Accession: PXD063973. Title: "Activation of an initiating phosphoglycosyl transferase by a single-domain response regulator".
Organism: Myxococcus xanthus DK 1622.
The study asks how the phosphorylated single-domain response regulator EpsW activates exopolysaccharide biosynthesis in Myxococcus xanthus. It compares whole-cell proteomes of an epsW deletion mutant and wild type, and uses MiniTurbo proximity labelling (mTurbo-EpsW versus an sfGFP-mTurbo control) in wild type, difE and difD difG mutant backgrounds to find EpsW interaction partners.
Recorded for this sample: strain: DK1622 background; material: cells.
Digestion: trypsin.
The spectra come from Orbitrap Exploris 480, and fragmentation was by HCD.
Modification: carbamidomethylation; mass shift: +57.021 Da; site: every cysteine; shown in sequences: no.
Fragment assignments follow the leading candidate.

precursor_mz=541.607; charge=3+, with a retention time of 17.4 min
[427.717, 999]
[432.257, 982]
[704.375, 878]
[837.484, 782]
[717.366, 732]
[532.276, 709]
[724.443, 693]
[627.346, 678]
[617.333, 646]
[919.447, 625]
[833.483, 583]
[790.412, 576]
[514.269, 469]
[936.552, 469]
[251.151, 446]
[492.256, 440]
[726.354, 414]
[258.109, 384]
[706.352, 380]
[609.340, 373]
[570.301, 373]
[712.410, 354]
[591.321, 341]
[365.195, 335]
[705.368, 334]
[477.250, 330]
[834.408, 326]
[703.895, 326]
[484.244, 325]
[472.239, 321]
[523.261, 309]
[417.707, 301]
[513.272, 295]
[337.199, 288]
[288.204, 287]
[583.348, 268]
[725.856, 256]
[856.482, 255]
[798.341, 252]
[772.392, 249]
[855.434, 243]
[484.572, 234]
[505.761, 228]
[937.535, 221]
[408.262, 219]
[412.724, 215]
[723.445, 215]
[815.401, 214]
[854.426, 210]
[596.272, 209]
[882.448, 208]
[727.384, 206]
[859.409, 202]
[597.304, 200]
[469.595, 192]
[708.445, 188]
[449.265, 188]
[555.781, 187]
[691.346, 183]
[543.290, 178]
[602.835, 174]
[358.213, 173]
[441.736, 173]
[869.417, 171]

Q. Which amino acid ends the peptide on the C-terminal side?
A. Arginine (R)

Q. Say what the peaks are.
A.
- y(2), 288.204
- y(3)-NH3, 358.213
- y(4), 432.257
- b(4), 514.269
- b(9)-H2O^2, 523.261
- y(5)-NH3, 543.290
- b(5)-H2O, 609.340
- y(6), 617.333
- b(5), 627.346
- y(7), 704.375
- b(6)-H2O, 772.392
- b(6), 790.412
- y(8)-H2O, 815.401
- b(7), 919.447

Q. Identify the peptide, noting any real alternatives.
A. ELRDIYESGQGSIR (very high)

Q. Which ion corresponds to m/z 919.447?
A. The peak at m/z 919.447 is b(7): the first 7 residues (ELRDIYE), charge 1+.

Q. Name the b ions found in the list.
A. b4, b5, b6 and b7.

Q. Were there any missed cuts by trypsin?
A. Missed after R3; count 1.